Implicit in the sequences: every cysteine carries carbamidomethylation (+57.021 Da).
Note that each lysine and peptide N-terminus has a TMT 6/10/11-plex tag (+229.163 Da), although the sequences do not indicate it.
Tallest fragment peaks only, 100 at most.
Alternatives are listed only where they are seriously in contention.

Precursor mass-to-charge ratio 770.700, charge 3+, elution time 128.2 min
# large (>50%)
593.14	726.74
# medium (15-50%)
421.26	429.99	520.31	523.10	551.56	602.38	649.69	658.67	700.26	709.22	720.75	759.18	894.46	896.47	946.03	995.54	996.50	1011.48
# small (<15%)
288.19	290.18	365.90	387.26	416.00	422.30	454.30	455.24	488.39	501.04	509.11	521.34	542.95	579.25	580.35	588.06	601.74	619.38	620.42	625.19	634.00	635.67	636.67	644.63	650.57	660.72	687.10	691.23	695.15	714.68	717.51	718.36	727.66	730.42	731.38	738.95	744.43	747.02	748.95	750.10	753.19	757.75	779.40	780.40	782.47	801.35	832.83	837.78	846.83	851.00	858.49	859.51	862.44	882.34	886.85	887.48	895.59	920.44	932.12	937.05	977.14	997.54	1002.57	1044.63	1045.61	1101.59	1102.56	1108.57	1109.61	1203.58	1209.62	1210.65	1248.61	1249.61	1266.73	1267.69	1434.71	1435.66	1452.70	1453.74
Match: SHFEQWGTLTDCVVMRD
Match probability: 0.99
Competing matches: n/a
Calculated monoisotopic mass: 2309.0772 Da; Intensity explained: 60%; Neutral mass: 2309.078 Da; Cleavage: one end was not made by the enzyme
Identified fragments: b16 3+ or y12 2+ at 726.74, b8-H2O 2+ at 593.14, y8 at 995.54, b9-H2O 2+ at 649.69, b7 2+ at 551.56, b6 2+ at 523.10, b5 2+ at 429.99, y8 M+1 at 996.50, y7 at 894.46, b10 2+ at 709.22, b9 2+ at 658.67, y3 at 421.26, y4 at 520.31, b8 2+ at 601.74, b5 at 858.49, y11 at 1266.73, y9 at 1108.57, b4 at 730.42, y6 at 779.40, b5 M+1 at 859.51, y9 M+1 at 1109.61, y11-NH3 at 1249.61, b6 at 1044.63, y11-H2O at 1248.61, y10 at 1209.62, b4 M+1 at 731.38, b2 at 454.30, y2 at 290.18, b4 2+ at 365.90, y5 at 619.38, b6 M+1 at 1045.61, y3 M+1 at 422.30, y4 M+1 at 521.34, b7 at 1101.59, y12-NH3 at 1435.66, b7 M+1 at 1102.56, y12 at 1452.70

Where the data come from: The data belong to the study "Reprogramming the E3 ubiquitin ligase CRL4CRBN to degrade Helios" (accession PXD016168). The origin of the sample is Homo sapiens. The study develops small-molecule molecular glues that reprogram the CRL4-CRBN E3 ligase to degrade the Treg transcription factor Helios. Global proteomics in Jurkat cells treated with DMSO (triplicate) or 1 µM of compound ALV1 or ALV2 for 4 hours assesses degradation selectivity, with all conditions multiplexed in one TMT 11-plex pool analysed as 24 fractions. Digested with trypsin. Note that the data were acquired on Orbitrap Fusion Lumos with CID fragmentation. Fragment m/z values are accurate only to about 0.5.